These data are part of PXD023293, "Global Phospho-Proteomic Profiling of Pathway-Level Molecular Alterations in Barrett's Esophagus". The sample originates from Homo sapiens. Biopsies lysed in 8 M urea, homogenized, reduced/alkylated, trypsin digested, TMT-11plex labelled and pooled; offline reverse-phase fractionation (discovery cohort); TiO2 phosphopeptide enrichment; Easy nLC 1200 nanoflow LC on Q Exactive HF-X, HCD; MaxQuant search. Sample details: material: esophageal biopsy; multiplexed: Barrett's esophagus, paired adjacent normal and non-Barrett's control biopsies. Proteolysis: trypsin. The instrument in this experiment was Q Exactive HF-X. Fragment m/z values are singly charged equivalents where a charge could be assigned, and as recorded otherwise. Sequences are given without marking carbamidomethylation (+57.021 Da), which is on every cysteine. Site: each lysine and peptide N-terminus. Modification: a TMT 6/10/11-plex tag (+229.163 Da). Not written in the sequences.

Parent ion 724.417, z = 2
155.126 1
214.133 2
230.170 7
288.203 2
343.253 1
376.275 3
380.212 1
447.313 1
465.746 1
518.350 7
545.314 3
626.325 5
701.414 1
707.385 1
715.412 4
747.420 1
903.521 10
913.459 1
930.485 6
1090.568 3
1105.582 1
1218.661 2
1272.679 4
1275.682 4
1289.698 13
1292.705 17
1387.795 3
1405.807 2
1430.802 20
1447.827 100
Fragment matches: 376.275 = y_1 +K, 447.313 = y_2 +A, 518.350 = y_3 +A, 747.420 = y_5 +ND, 903.521 = y_6 +R, 1105.582 = y_8 +SD, 343.253 = b_1 +I, 545.314 = b_3 +SD, 701.414 = b_4 +R, 930.485 = b_6 +ND, 465.746 = b_6++, 913.459 = b_6-NH3, 715.412 = p-H2O++, 1447.827 = p, 230.170 = cleaved tag
Hits:
1. ISDRNDAAK (99%)
Modified residues: only the fixed ones | Molecular formula: C55[13C]8H108N16[15N]2O20 | Monoisotopic mass: 1446.8196 Da | Explained intensity: 65% | Bonds covered: 6 of 8 | Protein: Sciellin (SCEL, O95171) | Position in protein: 98-106 | Protein's organism: Homo sapiens